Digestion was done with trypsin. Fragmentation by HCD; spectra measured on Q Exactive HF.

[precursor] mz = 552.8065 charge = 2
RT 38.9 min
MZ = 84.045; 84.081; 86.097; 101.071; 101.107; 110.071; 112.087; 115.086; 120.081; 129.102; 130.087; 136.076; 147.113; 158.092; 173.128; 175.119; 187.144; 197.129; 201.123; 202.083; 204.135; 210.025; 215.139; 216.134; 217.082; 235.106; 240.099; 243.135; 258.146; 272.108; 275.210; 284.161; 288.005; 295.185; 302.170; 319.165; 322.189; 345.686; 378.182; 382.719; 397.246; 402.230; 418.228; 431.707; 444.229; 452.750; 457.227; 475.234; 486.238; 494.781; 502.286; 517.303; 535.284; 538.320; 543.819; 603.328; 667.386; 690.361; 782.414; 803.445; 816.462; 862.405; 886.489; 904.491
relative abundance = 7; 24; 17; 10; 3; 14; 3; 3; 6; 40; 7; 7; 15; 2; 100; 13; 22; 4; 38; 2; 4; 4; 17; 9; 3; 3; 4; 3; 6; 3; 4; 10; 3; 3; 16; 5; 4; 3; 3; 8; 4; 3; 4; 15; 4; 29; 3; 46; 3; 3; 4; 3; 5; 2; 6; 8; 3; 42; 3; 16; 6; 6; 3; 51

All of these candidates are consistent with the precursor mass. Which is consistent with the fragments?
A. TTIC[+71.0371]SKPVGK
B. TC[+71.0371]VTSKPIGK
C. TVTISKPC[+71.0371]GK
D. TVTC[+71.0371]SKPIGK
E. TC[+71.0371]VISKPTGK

Selected: C, TVTISKPC[+71.0371]GK. b and y ion matches: 3 for A, 3 for B, 14 for C, 9 for D and 4 for E.

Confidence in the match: good
Assignments: {"immonium K-NH3": 84.081, "immonium L/I": 86.097, "immonium K": 101.107, "y1-H2O": 129.102, "y1-NH3": 130.087, "y1": 147.113, "a2": 173.128, "TI-CO internal": 187.144, "TI-H2O internal": 197.129, "b2": 201.123, "y2": 204.135, "TI internal": 215.139, "SK internal": 216.134, "PC[+71.0371] internal": 272.108, "b3-H2O": 284.161, "b3": 302.170, "y6++": 345.686, "y3": 378.182, "b4-H2O": 397.246, "y7++": 402.230, "y8++": 452.750, "y4": 475.234, "b5": 502.286, "y5": 603.328, "y6": 690.361, "y7": 803.445, "y8-H2O": 886.489, "y8": 904.491}